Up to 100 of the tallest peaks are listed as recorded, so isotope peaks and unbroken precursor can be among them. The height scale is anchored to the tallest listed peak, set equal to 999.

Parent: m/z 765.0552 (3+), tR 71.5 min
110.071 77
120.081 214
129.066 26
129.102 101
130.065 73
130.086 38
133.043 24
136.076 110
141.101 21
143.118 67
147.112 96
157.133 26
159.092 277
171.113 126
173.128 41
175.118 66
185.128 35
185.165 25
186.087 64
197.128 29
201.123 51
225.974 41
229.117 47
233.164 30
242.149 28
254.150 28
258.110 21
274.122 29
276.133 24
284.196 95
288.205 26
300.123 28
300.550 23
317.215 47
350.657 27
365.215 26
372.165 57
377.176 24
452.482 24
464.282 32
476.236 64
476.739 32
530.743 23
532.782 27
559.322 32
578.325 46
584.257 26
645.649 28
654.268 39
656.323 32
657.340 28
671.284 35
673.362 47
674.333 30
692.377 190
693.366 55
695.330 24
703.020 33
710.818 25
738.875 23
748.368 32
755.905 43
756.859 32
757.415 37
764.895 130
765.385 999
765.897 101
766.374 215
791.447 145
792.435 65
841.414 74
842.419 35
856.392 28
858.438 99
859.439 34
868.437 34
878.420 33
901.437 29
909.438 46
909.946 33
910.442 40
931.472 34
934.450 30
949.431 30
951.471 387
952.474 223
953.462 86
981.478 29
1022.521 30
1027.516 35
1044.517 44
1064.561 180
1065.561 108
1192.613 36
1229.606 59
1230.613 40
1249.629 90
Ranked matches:
* VAIFQNGQWGQIC(+57.02)VNNFGLK, almost certain
PTMs: carbamidomethylation on C13 | Monoisotopic mass: 2292.1474 Da | Mass error: -1.6 ppm | Explained intensity: 50% | Backbone bonds with an ion: 15 of 19 | Residues whose order the peaks leave open: V1-A2, F4-Q5, G7-Q8, G18-L19
Fragment ions: 120.08 imm. F; 129.10 y(1)-H2O; 130.09 y(1)-NH3; 133.04 imm. C(cam); 143.12 a(2); 147.11 y(1); 157.13 AI-CO internal; 159.09 imm. W; 171.11 b(2); 185.13 AI internal; 186.09 GQ internal; 242.15 QI internal; 274.12 IC(+57.02) internal; 276.13 FQ internal; 284.20 b(3); 317.22 y(3); 372.17 GQW internal; 464.28 y(4); 476.24 y(8)++; 476.74 y(8)++ isotope; 532.78 y(9)++; 559.32 b(5); 578.33 y(5); 673.36 b(6); 692.38 y(6); 791.45 y(7); 841.41 b(8)-NH3; 842.42 b(8)-NH3 isotope; 858.44 b(8); 859.44 b(8) isotope; 934.45 y(8)-NH3; 951.47 y(8); 952.47 y(8) isotope; 1027.52 b(9)-NH3; 1044.52 b(9); 1064.56 y(9); 1065.56 y(9) isotope; 1192.61 y(10); 1229.61 b(11); 1230.61 b(11) isotope; 1249.63 y(11)

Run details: Species sampled: Scophthalmus maximus. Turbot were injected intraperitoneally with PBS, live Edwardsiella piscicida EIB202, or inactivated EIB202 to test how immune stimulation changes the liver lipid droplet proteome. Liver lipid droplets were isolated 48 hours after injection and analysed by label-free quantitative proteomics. Liver homogenised in sucrose buffer, lipid droplets purified by ultracentrifugation and washing, proteins extracted; 4D label-free LC-MS/MS on Q Exactive HF. Recorded for this sample: material: liver lipid droplets; time: 48 hours post-injection; treatment: PBS injection (control). enzyme=trypsin. Fragmentation: HCD; instrument: Q Exactive HF.